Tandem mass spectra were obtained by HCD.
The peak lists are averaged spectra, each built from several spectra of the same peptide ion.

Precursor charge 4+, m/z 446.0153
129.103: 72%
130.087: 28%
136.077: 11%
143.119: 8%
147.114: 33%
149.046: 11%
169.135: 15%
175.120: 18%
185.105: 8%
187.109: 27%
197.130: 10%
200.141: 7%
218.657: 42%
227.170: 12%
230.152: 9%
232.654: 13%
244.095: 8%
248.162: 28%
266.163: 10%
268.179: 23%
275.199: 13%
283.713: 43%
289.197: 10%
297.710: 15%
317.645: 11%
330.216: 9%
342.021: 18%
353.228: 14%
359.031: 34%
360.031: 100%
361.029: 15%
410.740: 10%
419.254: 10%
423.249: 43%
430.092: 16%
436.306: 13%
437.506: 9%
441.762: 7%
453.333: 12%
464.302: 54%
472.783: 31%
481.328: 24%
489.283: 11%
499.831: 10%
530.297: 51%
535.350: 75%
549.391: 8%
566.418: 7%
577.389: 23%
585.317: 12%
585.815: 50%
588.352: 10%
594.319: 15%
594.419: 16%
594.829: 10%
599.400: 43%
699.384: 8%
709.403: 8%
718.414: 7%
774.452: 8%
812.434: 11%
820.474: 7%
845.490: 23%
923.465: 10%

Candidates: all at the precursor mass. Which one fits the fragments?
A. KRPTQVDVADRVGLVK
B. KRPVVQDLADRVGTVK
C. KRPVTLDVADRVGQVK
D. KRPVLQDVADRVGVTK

Answer D: KRPVLQDVADRVGVTK. Tally of matched b and y ions: 1 for A, 6 for B, 2 for C and 11 for D.

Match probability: 99%
What each peak is: 129.103 y1-18, 130.087 y1-17, 147.114 y1, 169.135 int(PV-28), 197.130 int(PV), 230.152 y2-18, 232.654 b4-17(2+), 244.095 int(QD), 248.162 y2, 268.179 b2-17, 289.197 b5-17(2+), 297.710 b5(2+), 330.216 y6(2+), 353.228 b6-17(2+), 410.740 b7-17(2+), 419.254 b7(2+), 423.249 y8(2+), 441.762 precursor-17(4+), 453.333 a4, 464.302 b4-17, 472.783 y9(2+), 481.328 b4, 530.297 y10(2+), 577.389 b5-17, 585.317 y11-18(2+), 585.815 y11-17(2+), 709.403 b13-17(2+), 774.452 y7, 820.474 b7-17, 845.490 y8